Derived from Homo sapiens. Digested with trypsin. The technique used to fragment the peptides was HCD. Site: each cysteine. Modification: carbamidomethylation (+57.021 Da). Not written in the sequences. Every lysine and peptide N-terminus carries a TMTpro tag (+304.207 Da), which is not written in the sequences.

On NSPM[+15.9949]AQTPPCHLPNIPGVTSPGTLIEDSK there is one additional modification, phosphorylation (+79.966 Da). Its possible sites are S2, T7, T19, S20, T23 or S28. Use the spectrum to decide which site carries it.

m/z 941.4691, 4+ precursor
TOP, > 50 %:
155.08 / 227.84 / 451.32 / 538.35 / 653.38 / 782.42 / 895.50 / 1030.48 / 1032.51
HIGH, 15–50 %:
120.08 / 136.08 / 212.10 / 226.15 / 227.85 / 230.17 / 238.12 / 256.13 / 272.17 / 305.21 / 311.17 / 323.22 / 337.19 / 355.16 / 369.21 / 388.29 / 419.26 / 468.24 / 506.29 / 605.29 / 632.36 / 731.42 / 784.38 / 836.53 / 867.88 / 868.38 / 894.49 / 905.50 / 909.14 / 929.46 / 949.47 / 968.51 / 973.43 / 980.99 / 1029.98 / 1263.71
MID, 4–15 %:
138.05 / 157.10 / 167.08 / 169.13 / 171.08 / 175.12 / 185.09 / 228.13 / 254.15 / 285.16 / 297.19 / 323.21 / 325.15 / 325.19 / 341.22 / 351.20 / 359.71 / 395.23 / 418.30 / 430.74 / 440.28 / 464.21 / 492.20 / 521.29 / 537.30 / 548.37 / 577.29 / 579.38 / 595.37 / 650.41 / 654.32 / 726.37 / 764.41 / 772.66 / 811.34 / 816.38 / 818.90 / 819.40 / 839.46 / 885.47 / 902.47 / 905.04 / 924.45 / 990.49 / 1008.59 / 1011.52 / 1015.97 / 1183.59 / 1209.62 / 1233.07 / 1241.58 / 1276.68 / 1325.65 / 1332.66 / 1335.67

The modification is assigned to T7: NSPM[+15.9949]AQT[+79.9663]PPCHLPNIPGVTSPGTLIEDSK. The site that agrees with b2 at 506.29 and b6 at 949.47 is T7 and not S2. Supporting ion data: b12++ at 867.88, b14++ at 973.43 and b15++ at 1029.98. Fit: T7, not T19. The site that agrees with b12++ at 867.88, b14++ at 973.43 and b15++ at 1029.98 is T7 and not S20.

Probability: 99%
Peaks accounted for:
m/z 238.12: int PGT-H2O
m/z 254.15: int PGV
m/z 256.13: int PGT
m/z 305.21: cleaved tag
m/z 325.19: int LPN
m/z 369.21: int PGTL
m/z 419.26: b1
m/z 451.32: y1
m/z 492.20: int PPCH
m/z 506.29: b2
m/z 538.35: y2
m/z 605.29: int PPCHL
m/z 632.36: y9++
m/z 653.38: y3
m/z 764.41: y4-H2O
m/z 782.42: y4
m/z 811.34: b11++
m/z 818.90: b12-H3PO4++
m/z 819.40: b12-H3PO4++ isotope
m/z 867.88: b12++
m/z 868.38: b12++ isotope
m/z 885.47: b6-CH4SO
m/z 895.50: y5
m/z 924.45: b14-H3PO4++
m/z 949.47: b6
m/z 973.43: b14++
m/z 980.99: b15-H3PO4++
m/z 1008.59: y6
m/z 1029.98: b15++
m/z 1030.48: b15++ isotope
m/z 1032.51: b7-H3PO4
m/z 1241.58: b20-H2O++
m/z 1263.71: y9